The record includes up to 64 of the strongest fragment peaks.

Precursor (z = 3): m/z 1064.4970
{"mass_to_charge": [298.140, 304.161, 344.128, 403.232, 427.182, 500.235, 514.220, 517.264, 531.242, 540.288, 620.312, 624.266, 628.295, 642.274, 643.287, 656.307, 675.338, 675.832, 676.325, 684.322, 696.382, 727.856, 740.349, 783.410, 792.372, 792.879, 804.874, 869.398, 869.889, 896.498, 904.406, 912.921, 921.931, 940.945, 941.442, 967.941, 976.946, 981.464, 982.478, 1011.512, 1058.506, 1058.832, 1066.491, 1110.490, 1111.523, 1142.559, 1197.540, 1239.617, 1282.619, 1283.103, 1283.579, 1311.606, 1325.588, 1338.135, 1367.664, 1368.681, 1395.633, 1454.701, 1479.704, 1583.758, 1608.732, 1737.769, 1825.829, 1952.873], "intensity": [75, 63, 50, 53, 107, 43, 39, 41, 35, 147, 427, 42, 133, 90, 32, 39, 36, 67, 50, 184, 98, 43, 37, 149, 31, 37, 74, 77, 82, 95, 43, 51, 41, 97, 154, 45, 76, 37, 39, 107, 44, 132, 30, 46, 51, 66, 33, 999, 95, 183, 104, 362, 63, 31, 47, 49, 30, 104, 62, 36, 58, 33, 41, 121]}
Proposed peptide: LEEQQPKEEEAPAEESQPMDLSGVHVER
Certainty: 99%
Explained intensity: 84%
From protein: AsmA family protein (MXAN_0182, Q1DFV8)
Taxon: Myxococcus xanthus
Residues the ladder does not order: L1-Q4, P6-E8, E10-A11, P12-A13, G23-V24, E27-R28
Peak annotations: 298.140: int EAP, 304.161: y2, 344.128: int PMD, 403.232: y3, 427.182: int EEAP, 500.235: b4, 540.288: y4, 620.312: y11++, 628.295: b5, 642.274: int PAEESQ, 656.307: b11++, 675.338: y12-H2O++, 675.832: y12-NH3++, 684.322: int PKEEEA, 696.382: y6, 727.856: y13++, 740.349: b13++, 783.410: y7, 792.372: y14++, 792.879: y14++ isotope, 804.874: b14++, 869.398: b15++, 896.498: y8, 904.406: b16-NH3++, 912.921: b16++, 940.945: y17++, 941.442: y17++ isotope, 967.941: b17-H2O++, 976.946: b17++, 982.478: b8, 1011.512: y9, 1058.506: precursor-H2O+++, 1058.832: precursor-NH3+++, 1111.523: b9, 1142.559: y10, 1239.617: y11, 1282.619: y23++, 1311.606: b11, 1338.135: y24-NH3++, 1367.664: y12, 1454.701: y13, 1479.704: b13, 1583.758: y14, 1608.732: b14, 1737.769: b15, 1952.873: b17

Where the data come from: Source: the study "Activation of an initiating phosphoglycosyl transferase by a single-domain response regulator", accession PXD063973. Biological source: Myxococcus xanthus DK 1622. The sample: strain: DK1622 background; material: cells. Digestion was done with trypsin. Instrument = Orbitrap Exploris 480; fragmentation = HCD.